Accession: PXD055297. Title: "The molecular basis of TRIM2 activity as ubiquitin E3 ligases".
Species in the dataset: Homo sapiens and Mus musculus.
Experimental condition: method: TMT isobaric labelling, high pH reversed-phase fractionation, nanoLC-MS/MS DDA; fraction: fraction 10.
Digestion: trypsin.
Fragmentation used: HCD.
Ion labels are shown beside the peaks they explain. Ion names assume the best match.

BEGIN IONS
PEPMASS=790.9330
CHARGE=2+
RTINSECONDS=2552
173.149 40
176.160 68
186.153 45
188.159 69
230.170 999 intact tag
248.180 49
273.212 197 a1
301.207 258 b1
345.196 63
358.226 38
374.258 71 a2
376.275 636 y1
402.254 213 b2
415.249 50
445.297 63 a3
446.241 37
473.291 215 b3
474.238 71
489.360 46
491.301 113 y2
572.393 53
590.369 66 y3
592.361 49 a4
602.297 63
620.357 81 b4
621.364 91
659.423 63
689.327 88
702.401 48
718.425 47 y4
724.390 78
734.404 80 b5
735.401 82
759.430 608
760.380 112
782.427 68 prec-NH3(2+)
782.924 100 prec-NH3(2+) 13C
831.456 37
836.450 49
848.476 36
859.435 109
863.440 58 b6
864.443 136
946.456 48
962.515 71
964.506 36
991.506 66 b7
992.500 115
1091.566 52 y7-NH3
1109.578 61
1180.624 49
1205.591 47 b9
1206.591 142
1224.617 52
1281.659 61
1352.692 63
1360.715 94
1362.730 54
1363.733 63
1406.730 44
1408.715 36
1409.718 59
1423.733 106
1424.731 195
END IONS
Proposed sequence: (tmt)-ATAFNEQVDK(tmt) (high, 90%)
Modified residues: a TMT 6/10/11-plex tag on the N-terminus and a TMT 6/10/11-plex tag on K10 | Monoisotopic mass: 1579.8612 Da | Matched intensity: 49% | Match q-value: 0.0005 | Neutral mass: 1579.851 Da